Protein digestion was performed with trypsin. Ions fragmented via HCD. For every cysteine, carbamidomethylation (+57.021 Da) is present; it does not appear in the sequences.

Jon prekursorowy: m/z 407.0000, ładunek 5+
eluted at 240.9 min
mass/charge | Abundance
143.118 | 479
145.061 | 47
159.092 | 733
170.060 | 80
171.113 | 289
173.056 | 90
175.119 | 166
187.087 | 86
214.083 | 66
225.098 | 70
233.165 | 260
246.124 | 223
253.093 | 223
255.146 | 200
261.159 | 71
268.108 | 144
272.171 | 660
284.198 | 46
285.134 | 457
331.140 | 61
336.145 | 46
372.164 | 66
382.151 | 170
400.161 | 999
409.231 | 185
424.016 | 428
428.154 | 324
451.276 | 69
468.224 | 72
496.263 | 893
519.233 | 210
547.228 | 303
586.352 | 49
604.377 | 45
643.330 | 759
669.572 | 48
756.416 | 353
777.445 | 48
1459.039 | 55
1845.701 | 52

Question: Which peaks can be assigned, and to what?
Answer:
* 175.12 = y1 +R
* 272.17 = y2 +P
* 409.23 = y3 +H
* 496.26 = y4 +S
* 643.33 = y5 +F
* 756.42 = y6 +L
* 285.13 = b2 +FH
* 400.16 = b3 +D
* 547.23 = b4 +F
* 255.15 = y2-17
* 382.15 = b3-18
* 372.16 = a3
* 519.23 = a4
* 143.12 = internal-LG-28
* 145.06 = internal-GD-28
* 171.11 = internal-LG
* 173.06 = internal-GD
* 225.10 = internal-SH
* 233.17 = internal-FL-28
* 253.09 = internal-HD
* 261.16 = internal-FL
* 284.20 = internal-GIL
* 331.14 = internal-SWG
* 159.09 = immonium W

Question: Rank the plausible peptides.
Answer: FHDFLGDSWGILFSHPR
Estimated confidence: strong, 90%
Next best: none

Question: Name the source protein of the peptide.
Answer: Peroxiredoxin-6 (PRDX6, P30041), residues 25 to 41.

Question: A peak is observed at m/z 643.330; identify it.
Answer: Ion: y5. m/z: 643.330. Corresponds to the last 5 residues (FSHPR), charge 1+.

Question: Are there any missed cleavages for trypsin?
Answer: It has none.